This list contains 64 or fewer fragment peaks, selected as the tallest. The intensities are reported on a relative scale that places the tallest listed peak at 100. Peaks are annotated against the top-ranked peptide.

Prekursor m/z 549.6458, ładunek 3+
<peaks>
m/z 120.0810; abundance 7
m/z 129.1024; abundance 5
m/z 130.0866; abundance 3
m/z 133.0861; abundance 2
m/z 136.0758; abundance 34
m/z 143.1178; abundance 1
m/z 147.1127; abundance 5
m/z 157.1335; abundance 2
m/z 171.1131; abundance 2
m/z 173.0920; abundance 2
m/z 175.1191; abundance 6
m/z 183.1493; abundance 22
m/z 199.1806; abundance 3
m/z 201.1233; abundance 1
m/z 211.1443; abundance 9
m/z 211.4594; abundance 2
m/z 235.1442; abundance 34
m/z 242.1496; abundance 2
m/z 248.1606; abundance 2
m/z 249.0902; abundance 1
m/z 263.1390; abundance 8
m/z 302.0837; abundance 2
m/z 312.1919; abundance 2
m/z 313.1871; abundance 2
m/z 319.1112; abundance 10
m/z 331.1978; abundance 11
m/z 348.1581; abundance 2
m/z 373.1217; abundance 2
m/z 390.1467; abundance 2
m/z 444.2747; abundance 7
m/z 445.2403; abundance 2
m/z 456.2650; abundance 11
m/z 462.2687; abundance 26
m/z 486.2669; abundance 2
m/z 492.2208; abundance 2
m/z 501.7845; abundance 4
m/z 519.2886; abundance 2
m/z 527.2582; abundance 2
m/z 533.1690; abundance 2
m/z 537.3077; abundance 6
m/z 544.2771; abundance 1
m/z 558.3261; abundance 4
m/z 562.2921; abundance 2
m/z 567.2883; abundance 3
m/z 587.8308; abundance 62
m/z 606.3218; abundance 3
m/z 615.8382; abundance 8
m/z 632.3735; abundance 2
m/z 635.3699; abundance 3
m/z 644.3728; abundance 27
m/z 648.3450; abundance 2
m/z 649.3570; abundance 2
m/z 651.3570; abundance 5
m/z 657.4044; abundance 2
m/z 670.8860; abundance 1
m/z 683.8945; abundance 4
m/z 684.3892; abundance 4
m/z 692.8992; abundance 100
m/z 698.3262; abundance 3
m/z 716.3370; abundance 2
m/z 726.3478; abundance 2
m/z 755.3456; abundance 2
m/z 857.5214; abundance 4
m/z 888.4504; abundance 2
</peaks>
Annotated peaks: 175.1191 y1 +R | 632.3735 y6 | 444.2747 y8++ +RV | 501.7845 y9++ +D | 537.3077 y10++ +A | 587.8308 y11++ +T | 644.3728 y12++ +L | 692.8992 y13++ +P | 462.2687 y13+++ | 263.1390 b2 +YV | 635.3699 y12-H2O++ | 683.8945 y13-H2O++ | 684.3892 b13-H2O++ | 235.1442 a2 | 143.1178 internal-GI-CO | 171.1131 internal-GI | 173.0920 internal-TA | 183.1493 internal-PL-CO | 201.1233 internal-VT | 211.1443 internal-PL | 312.1919 internal-PLT | 136.0758 imm(Y)
Sequence: YVPLTADRVTGIVSR
Confidence: secure
Mods: none | Formula: C73H123N21O22 | Monoisotopic mass: 1645.9152 Da | Protein match: Phosphomethylpyrimidine synthase (thiC, Q0KF34) | Protein's organism: Cupriavidus necator | Precursor neutral mass: 1645.916 Da

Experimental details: The specimen is from Cupriavidus necator H16. Conditions of this sample: strain: H16 (DSM 428); genome: GCA_000009285.2; material: whole cells; setting: chemostat steady state; medium: minimal medium, ammonium limitation (fructose carbon source); dilution rate: 0.25 per hour. Peptides were produced with trypsin as the protease. Fragmentation by HCD; spectra measured on Q Exactive HF.